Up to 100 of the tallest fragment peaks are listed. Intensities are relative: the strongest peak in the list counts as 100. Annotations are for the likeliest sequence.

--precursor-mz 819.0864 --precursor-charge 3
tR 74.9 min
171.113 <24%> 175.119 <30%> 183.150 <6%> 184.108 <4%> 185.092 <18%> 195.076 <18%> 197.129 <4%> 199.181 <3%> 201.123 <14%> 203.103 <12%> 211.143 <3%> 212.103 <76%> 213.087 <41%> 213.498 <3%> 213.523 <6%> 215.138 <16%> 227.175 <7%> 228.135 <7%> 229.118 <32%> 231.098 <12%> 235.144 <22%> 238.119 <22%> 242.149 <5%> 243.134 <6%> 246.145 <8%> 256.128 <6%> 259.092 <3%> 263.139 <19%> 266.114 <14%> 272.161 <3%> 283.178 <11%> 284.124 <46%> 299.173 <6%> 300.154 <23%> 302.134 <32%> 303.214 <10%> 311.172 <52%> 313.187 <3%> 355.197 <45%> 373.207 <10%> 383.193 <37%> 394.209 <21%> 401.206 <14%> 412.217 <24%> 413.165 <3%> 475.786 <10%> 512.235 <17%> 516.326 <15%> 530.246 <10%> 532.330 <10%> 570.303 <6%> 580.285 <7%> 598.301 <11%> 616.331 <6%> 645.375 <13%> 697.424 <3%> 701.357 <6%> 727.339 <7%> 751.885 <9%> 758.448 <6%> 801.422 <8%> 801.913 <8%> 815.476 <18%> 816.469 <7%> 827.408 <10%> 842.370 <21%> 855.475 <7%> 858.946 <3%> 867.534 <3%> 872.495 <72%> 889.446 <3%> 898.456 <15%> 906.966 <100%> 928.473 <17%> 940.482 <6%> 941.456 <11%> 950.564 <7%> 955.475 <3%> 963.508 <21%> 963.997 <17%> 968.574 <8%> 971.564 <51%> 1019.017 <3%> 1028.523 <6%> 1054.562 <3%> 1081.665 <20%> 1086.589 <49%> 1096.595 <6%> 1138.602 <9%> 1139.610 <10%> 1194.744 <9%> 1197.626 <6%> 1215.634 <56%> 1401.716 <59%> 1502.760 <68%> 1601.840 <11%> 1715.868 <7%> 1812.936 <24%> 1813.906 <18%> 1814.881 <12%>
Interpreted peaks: 171.113 [internal AV] | 175.119 [y1+] | 183.150 [internal IP-CO] | 184.108 [internal PN-CO] | 201.123 [internal VT] | 203.103 [a2+] | 211.143 [internal IP] | 212.103 [internal PN] | 213.087 [b2-H2O+] | 215.138 [internal EI-CO] | 228.135 [internal GGL] | 229.118 [internal VE] | 231.098 [b2+] | 243.134 [internal EI] | 272.161 [internal TAV] | 284.124 [b3-H2O+] | 300.154 [internal AVE] | 302.134 [b3+] | 303.214 [y2+] | 311.172 [internal PNV] | 373.207 [a4+] | 383.193 [b4-H2O+] | 401.206 [b4+] | 412.217 [internal PNVT] | 512.235 [b5-H2O+] | 516.326 [y4+] | 530.246 [b5+] | 598.301 [internal PNVTW] | 645.375 [y5+] | 701.357 [y12++] | 727.339 [internal PNVTWE] | 751.885 [y13++] | 758.448 [y6+] | 801.422 [y14++] | 815.476 [y7+] | 855.475 [y8-NH3+] | 872.495 [y8+] | 898.456 [y16-NH3++] | 906.966 [y16++] | 963.508 [y17++] | 971.564 [y9+] | 1019.017 [y18-H2O++] | 1086.589 [y10+] | 1197.626 [y11-H2O+] | 1215.634 [y11+] | 1401.716 [y12+] | 1502.760 [y13+] | 1601.840 [y14+] | 1715.868 [y15+] | 1812.936 [y16+]
Proposed sequence: ETAVEIPNVTWEDVGGLENVKR (99%)
Modified residues: none
Calculated mass: 2454.2391 Da
Precursor error: -0.7 ppm
Cleavages seen: 19 of 21
Source protein: AAA ATPase AAA+ lid domain-containing protein (DPMN_084469, A0A9D4BIK2)
Stretches of unproven order: E1-T2, N19-V20

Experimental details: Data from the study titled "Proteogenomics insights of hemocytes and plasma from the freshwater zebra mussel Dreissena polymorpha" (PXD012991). The sample is from Dreissena polymorpha. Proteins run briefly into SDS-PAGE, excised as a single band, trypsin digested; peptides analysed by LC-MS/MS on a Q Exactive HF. Proteins were proteolysed with trypsin.